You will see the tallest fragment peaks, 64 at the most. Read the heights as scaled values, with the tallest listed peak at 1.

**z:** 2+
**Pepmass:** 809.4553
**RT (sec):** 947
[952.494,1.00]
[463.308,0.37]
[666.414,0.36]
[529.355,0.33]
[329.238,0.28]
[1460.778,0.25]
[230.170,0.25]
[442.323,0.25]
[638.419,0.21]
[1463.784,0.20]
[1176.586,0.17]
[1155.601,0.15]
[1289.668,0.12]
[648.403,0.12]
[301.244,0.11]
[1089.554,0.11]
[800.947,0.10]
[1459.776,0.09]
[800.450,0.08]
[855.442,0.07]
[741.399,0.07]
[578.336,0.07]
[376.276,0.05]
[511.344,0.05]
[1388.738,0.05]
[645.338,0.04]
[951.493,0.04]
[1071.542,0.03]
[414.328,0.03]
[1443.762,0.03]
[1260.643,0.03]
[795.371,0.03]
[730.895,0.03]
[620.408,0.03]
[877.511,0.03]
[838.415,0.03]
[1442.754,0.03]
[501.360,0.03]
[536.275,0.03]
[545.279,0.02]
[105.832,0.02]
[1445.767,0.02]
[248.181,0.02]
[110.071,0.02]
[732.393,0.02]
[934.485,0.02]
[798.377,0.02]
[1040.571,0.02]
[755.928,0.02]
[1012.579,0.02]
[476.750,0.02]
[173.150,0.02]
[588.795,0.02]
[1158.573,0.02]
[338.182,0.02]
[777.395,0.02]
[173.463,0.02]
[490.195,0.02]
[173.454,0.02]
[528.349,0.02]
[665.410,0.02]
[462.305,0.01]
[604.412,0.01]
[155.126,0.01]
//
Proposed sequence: [+229.1629]-VISHPNYDSK[+229.1629]
Confidence: very strong
Molecular formula: C67[13C]8H118N16[15N]2O21; Calculated monoisotopic mass: 1616.8928 Da; Precursor error: +2.0 ppm; Matched intensity: 81%; Protein: Transmembrane protease serine 2 (TMPRSS2, O15393); Protein's organism: Homo sapiens; Measured neutral mass: 1616.896 Da; Residues whose order the peaks leave open: none
Labelled peaks: imm. H (110.071) | cleaved tag (230.170) | a1+ (301.244) | b1+ (329.238) | ISH internal (338.182) | y1+ (376.276) | a2+ (414.328) | b2+ (442.323) | y2+ (463.308) | y6++ (476.750) | PNYD internal (490.195) | a3+ (501.360) | b3-H2O+ (511.344) | b3+ (529.355) | y7-H2O++ (536.275) | y7++ (545.279) | y3+ (578.336) | y8++ (588.795) | a4+ (638.419) | y9++ (645.338) | b4-H2O+ (648.403) | b4+ (666.414) | y4+ (741.399) | precursor-H2O++ (800.450) | precursor-NH3++ (800.947) | y5-NH3+ (838.415) | y5+ (855.442) | b6+ (877.511) | y6-H2O+ (934.485) | y6+ (952.494) | a7+ (1012.579) | b7+ (1040.571) | y7-H2O+ (1071.542) | y7+ (1089.554) | b8+ (1155.601) | y8-H2O+ (1158.573) | y8+ (1176.586) | y9+ (1289.668)

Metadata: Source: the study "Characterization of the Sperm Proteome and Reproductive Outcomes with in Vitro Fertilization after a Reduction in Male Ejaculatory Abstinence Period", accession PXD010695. In terms of species, the sample is from Homo sapiens. The sample: material: sperm from semen; clinical group: normal. Proteolysis was carried out with trypsin. MS/MS on Orbitrap Fusion, fragmentation by HCD.